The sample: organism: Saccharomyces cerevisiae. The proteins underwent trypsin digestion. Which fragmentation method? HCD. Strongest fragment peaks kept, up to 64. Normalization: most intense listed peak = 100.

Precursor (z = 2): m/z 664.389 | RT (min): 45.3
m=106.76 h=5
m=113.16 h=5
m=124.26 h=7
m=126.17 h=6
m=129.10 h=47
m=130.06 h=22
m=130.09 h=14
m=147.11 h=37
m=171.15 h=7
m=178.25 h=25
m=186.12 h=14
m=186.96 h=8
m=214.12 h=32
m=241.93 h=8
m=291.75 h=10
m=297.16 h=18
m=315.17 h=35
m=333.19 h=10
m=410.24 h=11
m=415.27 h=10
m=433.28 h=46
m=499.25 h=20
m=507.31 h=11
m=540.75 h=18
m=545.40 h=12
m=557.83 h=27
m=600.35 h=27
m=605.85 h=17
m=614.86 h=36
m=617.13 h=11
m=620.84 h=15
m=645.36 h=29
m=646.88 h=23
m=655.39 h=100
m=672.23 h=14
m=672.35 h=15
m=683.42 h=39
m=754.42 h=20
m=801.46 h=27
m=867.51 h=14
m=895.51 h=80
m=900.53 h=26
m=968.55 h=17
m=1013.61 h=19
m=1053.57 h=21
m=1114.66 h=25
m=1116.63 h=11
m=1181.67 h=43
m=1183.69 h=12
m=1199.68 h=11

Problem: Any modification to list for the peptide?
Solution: Yes. Modification list: deamidation on N8.

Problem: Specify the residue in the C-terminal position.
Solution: Residue: lysine (K).

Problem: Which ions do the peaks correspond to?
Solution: 147.11 y(1) +K, 433.28 y(4) +GTK, 645.36 y(6) +PN[+0.9840], 801.46 y(7) +R, 900.53 y(8) +V, 1013.61 y(9) +L, 507.31 y(9)(2+), 1114.66 y(10) +T, 557.83 y(10)(2+), 614.86 y(11)(2+) +N, 214.12 b(2) +VN, 315.17 b(3) +T, 683.42 b(6) +LVR, 895.51 b(8) +PN[+0.9840], 1053.57 b(10) +GT, 1181.67 b(11) +K, 129.10 y(1)-18, 130.09 y(1)-17, 415.27 y(4)-18, 605.85 y(11)-18(2+), 297.16 b(3)-18, 410.24 b(4)-18, 186.12 a(2), 867.51 a(8), 655.39 precursor-18(2+), 499.25 PN[+0.9840]GTK internal

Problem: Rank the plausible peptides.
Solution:
1. VNTLVRPN[+0.9840]GTKK: 99%

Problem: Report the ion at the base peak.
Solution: m/z 655.39 represents precursor-18(2+), namely the whole peptide after loss of water.

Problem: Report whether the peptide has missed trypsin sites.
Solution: The enzyme failed to cut after K11, giving a count of 1.